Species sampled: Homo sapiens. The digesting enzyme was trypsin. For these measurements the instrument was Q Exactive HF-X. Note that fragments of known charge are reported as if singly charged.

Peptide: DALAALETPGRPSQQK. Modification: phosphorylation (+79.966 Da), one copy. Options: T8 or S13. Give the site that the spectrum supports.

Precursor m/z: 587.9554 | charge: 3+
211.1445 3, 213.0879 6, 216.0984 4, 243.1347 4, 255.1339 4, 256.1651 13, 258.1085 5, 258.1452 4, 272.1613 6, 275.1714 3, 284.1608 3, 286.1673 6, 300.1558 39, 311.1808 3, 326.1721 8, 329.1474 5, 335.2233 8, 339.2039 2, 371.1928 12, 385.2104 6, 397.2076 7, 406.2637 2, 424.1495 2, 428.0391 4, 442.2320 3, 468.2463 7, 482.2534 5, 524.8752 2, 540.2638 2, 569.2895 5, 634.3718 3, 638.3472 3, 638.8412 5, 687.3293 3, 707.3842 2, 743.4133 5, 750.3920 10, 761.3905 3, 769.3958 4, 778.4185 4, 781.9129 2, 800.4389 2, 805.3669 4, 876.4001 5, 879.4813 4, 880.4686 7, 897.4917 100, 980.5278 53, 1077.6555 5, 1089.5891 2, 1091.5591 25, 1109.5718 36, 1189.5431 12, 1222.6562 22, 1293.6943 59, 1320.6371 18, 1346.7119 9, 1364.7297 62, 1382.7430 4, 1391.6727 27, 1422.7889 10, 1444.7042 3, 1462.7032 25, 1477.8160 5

T8 carries the modification: DALAALET(+79.97)PGRPSQQK. T8 fits y6 at 743.4133, y7 at 800.4389 and y8 at 897.4917; the alternative, S13, fails to.

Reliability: 0.99
What each peak is:
y2 +QK: 275.1714
y6: 743.4133
y7 +G: 800.4389
y8 +P: 897.4917
y11 +LET(+79.97): 1320.6371
y12 +A: 1391.6727
y13 +A: 1462.7032
b3 +DAL: 300.1558
b4 +A: 371.1928
b5 +A: 442.2320
y2-NH3: 258.1452
y8-H2O: 879.4813
y8-NH3: 880.4686
y9-H3PO4: 980.5278
y10-H3PO4: 1109.5718
y10-H2O: 1189.5431
y11-H3PO4: 1222.6562
y12-H3PO4: 1293.6943
y12-H2O^2+: 687.3293
y13-H3PO4: 1364.7297
y13-H2O: 1444.7042
y14-H3PO4: 1477.8160
a3: 272.1613
internal-SQ: 216.0984
internal-LE: 243.1347
internal-ALA: 256.1651
internal-PGR: 311.1808
internal-AALE: 385.2104
internal-LET(+79.97): 424.1495